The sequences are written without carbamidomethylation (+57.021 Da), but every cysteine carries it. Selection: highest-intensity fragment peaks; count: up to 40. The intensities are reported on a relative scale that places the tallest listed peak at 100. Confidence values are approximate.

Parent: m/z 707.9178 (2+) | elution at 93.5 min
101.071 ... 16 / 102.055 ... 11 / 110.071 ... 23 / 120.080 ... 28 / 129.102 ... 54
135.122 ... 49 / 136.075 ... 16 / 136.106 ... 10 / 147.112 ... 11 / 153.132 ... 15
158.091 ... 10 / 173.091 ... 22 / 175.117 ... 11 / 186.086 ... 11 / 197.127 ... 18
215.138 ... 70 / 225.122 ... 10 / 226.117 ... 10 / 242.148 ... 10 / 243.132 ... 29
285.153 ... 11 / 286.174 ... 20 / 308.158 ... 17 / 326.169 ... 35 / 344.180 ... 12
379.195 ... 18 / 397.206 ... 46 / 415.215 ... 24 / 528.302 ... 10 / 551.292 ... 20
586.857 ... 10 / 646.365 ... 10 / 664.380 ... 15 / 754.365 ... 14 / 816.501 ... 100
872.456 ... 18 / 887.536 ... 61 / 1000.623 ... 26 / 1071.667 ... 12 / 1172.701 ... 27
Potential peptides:
* EITALAPSIMKIK (secure, 99%)
Mods: none
Calculated mass: 1413.8265 Da
Share of listed intensity explained: 63%
Backbone bonds with an ion: 6 of 12
Taxon: Homo sapiens
Neutral mass: 1413.821 Da
Assigned peaks:
102.055 → a(1)
129.102 → y(1)-H2O
147.112 → y(1)
173.091 → internal TA
215.138 → a(2)
225.122 → b(2)-H2O
243.132 → b(2)
286.174 → internal ITA
326.169 → b(3)-H2O
344.180 → b(3)
397.206 → b(4)-H2O
415.215 → b(4)
528.302 → b(5)
586.857 → y(11)^2
816.501 → y(7)
887.536 → y(8)
1000.623 → y(9)
1071.667 → y(10)
1172.701 → y(11)

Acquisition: organism=Homo sapiens. Proteolytic enzyme: trypsin. Frag. method: HCD.